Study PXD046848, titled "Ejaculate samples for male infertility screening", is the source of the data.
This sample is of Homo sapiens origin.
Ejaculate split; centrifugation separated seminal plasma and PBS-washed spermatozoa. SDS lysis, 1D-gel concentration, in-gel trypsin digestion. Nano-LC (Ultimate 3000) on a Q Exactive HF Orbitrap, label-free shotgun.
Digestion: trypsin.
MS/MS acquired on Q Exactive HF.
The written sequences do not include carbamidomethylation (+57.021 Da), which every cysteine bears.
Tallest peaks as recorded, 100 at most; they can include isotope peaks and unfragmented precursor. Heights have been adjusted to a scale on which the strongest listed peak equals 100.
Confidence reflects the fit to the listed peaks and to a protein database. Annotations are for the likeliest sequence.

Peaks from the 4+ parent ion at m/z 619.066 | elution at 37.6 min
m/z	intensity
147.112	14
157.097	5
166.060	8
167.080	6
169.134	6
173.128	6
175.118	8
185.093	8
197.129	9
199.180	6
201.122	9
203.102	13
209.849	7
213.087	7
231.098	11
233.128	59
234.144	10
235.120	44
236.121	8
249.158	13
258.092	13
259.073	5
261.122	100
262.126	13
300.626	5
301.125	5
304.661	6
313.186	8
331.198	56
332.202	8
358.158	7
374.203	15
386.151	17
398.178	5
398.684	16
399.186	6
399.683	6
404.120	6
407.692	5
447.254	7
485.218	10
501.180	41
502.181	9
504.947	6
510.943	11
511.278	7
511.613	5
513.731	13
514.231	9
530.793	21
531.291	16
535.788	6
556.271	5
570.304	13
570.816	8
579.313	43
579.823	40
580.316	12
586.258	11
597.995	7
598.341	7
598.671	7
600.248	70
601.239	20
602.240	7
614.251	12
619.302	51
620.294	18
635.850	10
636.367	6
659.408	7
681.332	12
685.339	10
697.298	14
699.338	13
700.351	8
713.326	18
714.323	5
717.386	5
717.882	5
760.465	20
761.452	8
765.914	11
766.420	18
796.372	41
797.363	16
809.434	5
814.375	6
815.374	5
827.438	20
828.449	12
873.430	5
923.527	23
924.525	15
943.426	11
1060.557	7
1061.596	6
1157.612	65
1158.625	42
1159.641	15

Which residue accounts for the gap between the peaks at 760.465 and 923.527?
Observed difference: 163.062. Matching residue: tyrosine (Y). Residue mass: 163.063.

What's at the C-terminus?
K = lysine.

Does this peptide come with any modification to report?
Nope.

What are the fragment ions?
y1 +K (147.11) | y2 +S (234.14) | y3 +P (331.20) | y6 +SLK (659.41) | y7 +T (760.47) | y8 +Y (923.53) | y9 +H (1060.56) | y9²⁺ (530.79) | y10 +P (1157.61) | y10²⁺ (579.31) | y11²⁺ +I (635.85) | y12²⁺ +Y (717.39) | y13²⁺ +P (765.91) | y13³⁺ (510.94) | b2 +VP (197.13) | b4 +CQ (485.22) | b5 +D (600.25) | b6 +L (713.33) | b7 +T (814.38) | b8 +E (943.43) | y3-H2O (313.19) | y3-H2O²⁺ (157.10) | y10-H2O²⁺ (570.30) | y10-NH3²⁺ (570.82) | b7-H2O (796.37) | b7-NH3 (797.36) | a2 (169.13) | int. PCQ (386.15) | int. PHYTS (586.26) | y3 iso1 (332.20) | y13³⁺ iso1 (511.28) | y13³⁺ iso2 (511.61) | y9²⁺ iso1 (531.29) | b6 iso1 (714.32) | y12²⁺ iso1 (717.88) | y13²⁺ iso1 (766.42) | b7 iso1 (815.37) | y8 iso1 (924.53) | y10 iso1 (1158.63)

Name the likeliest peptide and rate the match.
VPCQDLTEPYIPHYTSLKPSK [99%]

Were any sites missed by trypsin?
No site was missed.

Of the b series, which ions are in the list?
b2, b4, b5, b6, b7 and b8.

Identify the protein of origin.
Ciliary microtubule inner protein 2A (CIMIP2A, Q6J272), residues 76 to 96.